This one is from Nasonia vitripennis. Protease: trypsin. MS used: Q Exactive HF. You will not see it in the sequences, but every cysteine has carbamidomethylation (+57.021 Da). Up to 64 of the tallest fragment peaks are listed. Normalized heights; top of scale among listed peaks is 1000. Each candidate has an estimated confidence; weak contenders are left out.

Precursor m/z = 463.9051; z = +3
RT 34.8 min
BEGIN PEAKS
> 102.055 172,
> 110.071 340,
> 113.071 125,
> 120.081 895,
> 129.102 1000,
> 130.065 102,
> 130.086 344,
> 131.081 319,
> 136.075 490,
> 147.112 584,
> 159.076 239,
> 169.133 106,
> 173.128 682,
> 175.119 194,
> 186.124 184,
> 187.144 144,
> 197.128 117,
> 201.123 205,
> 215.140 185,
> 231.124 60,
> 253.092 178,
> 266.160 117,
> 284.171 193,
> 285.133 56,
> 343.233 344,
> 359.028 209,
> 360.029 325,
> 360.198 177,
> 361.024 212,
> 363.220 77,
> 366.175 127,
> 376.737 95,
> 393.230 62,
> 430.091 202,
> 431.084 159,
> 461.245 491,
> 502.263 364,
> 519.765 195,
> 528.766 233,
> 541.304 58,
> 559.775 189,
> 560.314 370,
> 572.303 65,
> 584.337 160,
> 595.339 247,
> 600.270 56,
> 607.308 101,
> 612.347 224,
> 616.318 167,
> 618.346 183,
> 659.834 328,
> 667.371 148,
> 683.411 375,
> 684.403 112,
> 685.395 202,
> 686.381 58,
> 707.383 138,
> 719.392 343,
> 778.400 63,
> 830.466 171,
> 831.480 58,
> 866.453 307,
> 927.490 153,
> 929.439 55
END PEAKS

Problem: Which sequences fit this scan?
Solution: ASLDHFTSSTPVK, 0.99

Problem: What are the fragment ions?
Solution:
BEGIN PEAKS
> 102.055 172 ?,
> 110.071 340 H immonium,
> 113.071 125 ?,
> 120.081 895 F immonium,
> 129.102 1000 y1-H2O,
> 130.065 102 ?,
> 130.086 344 y1-NH3,
> 131.081 319 a2,
> 136.075 490 ?,
> 147.112 584 y1,
> 159.076 239 b2,
> 169.133 106 ?,
> 173.128 682 ?,
> 175.119 194 ?,
> 186.124 184 ?,
> 187.144 144 ?,
> 197.128 117 ?,
> 201.123 205 ?,
> 215.140 185 ?,
> 231.124 60 ?,
> 253.092 178 ?,
> 266.160 117 y5++,
> 284.171 193 ?,
> 285.133 56 ?,
> 343.233 344 y3,
> 359.028 209 ?,
> 360.029 325 ?,
> 360.198 177 y7++,
> 361.024 212 ?,
> 363.220 77 ?,
> 366.175 127 internal LDH,
> 376.737 95 ?,
> 393.230 62 ?,
> 430.091 202 ?,
> 431.084 159 ?,
> 461.245 491 ?,
> 502.263 364 y9++,
> 519.765 195 ?,
> 528.766 233 ?,
> 541.304 58 ?,
> 559.775 189 y10++,
> 560.314 370 ?,
> 572.303 65 ?,
> 584.337 160 ?,
> 595.339 247 ?,
> 600.270 56 ?,
> 607.308 101 y11-H2O++,
> 612.347 224 ?,
> 616.318 167 y11++,
> 618.346 183 y6,
> 659.834 328 y12++,
> 667.371 148 ?,
> 683.411 375 ?,
> 684.403 112 ?,
> 685.395 202 ?,
> 686.381 58 ?,
> 707.383 138 ?,
> 719.392 343 y7,
> 778.400 63 ?,
> 830.466 171 ?,
> 831.480 58 ?,
> 866.453 307 y8,
> 927.490 153 ?,
> 929.439 55 ?
END PEAKS

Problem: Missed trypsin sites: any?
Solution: None.

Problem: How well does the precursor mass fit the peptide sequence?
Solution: The calculated m/z is 463.9051, so the error is -0.1 ppm.

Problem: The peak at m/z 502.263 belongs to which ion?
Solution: The peak at m/z 502.263 comes from y9++, that is, the last 9 residues (HFTSSTPVK), charge 2+.